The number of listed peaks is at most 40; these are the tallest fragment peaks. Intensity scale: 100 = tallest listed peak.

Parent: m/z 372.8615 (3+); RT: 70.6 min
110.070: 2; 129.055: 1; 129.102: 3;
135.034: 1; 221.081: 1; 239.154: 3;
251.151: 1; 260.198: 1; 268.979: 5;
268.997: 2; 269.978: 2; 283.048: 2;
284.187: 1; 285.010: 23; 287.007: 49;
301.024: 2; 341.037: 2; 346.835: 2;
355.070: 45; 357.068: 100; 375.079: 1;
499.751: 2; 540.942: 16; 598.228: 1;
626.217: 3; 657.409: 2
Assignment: TQDDFHLKI
P(correct): 90%
Also possible: none close
Monoisotopic mass: 1115.5611 Da | Precursor error: +1.4 ppm | Backbone bonds with an ion: 2 of 8 | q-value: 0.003 | Protein match: Protein SAAL1 (SAAL1, Q96ER3) | Position in protein: 387-395 | Observed mass: 1115.563 Da | Order taken from the database: T1-D4, F5-L7, K8-I9
Peak annotations:
- imm. H, 110.070
- y2, 260.198
- y8-17^2, 499.751
- y5, 657.409

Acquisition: Sample from Homo sapiens. Sample conditions: material: primary tumor tissue (colon); clinical group: colorectal adenocarcinoma; extract: HLA class I peptides (W6/32 immunoprecipitation). The peptides were analyzed without enzymatic digestion. The experiment used Orbitrap Ascend as its mass spectrometer.